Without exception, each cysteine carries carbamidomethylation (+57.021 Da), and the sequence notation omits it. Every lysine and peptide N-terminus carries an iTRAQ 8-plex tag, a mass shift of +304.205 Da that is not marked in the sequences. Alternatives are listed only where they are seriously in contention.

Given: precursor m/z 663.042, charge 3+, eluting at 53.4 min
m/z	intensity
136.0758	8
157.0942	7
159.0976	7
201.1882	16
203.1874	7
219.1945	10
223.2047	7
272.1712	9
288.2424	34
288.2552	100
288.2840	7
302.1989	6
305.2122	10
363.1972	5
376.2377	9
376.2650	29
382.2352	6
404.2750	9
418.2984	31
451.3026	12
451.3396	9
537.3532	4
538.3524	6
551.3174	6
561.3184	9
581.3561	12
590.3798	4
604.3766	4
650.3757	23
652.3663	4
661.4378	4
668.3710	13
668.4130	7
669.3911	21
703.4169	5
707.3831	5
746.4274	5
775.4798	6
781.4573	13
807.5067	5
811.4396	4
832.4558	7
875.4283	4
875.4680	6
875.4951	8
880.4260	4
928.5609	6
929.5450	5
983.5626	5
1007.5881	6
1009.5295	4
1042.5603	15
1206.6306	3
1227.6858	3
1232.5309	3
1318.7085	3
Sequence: IYSLFNLYMSK
Confidence: near certain, 99%
PTMs: only the fixed ones
Monoisotopic mass: 1986.1110 Da
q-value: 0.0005
From protein: RAS p21 protein activator 3 (RASA3, A0ABI7YIZ0)
Residues: 975-985
Peak annotations:
* 418.30 = b1
* 650.38 = b3-H2O
* 669.39 = y3
* 1042.56 = y6-NH3
* 581.36 = b2
* 305.21 = cleaved tag
* 136.08 = Y immonium
* 832.46 = y4
* 928.56 = b5
* 538.35 = y2
* 652.37 = y3-NH3
* 1206.63 = y7
* 1318.71 = b8

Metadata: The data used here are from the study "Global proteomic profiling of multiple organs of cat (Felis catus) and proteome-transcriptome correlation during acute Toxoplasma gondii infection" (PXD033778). Species of origin: Felis catus. Recorded for this sample: time: 7 days post-infection. Protein cleavage by trypsin. Source instrument: TripleTOF 5600.